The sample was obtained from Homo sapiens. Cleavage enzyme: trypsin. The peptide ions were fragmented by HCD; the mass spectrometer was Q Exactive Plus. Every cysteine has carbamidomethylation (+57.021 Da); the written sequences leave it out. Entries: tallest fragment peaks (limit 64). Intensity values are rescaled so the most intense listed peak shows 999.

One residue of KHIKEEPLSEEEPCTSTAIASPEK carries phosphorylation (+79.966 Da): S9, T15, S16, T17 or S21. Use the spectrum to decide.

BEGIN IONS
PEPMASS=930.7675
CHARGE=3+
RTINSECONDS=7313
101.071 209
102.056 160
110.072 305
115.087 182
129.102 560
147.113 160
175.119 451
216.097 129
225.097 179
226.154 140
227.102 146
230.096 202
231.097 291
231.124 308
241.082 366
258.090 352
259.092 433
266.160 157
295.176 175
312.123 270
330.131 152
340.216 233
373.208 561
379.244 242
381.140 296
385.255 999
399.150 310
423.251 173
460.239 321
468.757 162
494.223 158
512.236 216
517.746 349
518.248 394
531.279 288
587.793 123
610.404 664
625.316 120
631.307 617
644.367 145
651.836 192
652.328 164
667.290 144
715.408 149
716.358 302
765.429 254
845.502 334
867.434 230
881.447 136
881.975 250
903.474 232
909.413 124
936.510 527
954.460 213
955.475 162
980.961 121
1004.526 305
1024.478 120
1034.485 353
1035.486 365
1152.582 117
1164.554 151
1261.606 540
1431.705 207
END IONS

S9 fits y12^2 at 631.307, y10 at 1004.526 and y12 at 1261.606; the alternative, T15, fails to. y12^2 at 631.307, y10 at 1004.526 and y12 at 1261.606 can be matched with the modification on S9, but not with it on S16. The ions y12^2 at 631.307, y10 at 1004.526 and y12 at 1261.606 fit S9 and not T17. Localized to S9: KHIKEEPLS(ph)EEEPCTSTAIASPEK.

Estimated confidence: 99%
Ions assigned: 631.307 y12^2 | 373.208 y3 | 129.102 y1-H2O | 1261.606 y12 | 460.239 y4 | 110.072 imm. H | 1004.526 y10 | 716.358 b12-H3PO4^2 | 531.279 y5 | 765.429 b6 | 379.244 b3 | 903.474 y9 | 1431.705 b12-H3PO4 | 651.836 b11-H3PO4^2 | 147.113 y1 | 102.056 imm. E | 266.160 b2 | 1164.554 y11 | 715.408 y7 | 644.367 y6